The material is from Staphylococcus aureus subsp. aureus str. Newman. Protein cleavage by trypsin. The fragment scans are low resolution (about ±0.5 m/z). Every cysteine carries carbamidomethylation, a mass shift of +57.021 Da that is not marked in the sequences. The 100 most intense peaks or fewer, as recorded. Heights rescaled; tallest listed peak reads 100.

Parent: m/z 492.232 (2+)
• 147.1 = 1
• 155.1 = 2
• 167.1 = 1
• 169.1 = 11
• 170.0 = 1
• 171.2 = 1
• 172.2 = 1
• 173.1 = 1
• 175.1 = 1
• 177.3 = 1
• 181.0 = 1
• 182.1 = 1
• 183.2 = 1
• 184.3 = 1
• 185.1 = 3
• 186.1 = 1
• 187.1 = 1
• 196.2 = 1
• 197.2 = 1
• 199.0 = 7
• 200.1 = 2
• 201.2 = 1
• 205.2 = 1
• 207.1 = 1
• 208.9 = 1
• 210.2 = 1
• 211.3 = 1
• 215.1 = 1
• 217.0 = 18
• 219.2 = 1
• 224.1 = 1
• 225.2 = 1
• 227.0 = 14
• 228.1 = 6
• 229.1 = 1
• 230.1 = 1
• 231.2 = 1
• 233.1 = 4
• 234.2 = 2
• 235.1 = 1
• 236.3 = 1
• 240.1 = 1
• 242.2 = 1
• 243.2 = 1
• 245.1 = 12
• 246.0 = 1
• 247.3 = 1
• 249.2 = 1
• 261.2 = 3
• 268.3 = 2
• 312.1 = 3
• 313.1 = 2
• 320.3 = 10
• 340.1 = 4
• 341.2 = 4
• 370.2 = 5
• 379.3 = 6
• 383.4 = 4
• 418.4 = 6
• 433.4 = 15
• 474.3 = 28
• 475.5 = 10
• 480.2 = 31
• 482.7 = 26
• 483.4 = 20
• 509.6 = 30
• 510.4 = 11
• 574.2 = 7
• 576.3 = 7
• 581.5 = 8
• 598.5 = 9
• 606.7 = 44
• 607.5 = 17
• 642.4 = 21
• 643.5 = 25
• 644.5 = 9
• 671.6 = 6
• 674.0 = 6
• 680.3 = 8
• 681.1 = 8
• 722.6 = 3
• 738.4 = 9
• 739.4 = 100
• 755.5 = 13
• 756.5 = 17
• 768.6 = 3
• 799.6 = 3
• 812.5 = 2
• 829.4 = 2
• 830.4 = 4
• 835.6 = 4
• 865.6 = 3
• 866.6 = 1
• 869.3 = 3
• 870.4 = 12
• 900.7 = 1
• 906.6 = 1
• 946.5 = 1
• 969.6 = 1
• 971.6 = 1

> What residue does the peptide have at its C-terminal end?
Lysine, K.

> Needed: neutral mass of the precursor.
(m/z − 1.00728) × 2 = 982.449 Da.

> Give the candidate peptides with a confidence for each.
IMYCFNK[Label:13C(6)15N(2)]
Posterior probability: 0.95

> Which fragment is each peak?
m/z 739.4: y5
m/z 483.4: precursor-H2O²⁺
m/z 217.0: a2
m/z 227.0: b2-H2O
m/z 245.1: b2
m/z 870.4: y6
m/z 576.3: y4
m/z 370.2: y5²⁺
m/z 812.5: b6-NH3

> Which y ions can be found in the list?
y4, y5 and y6.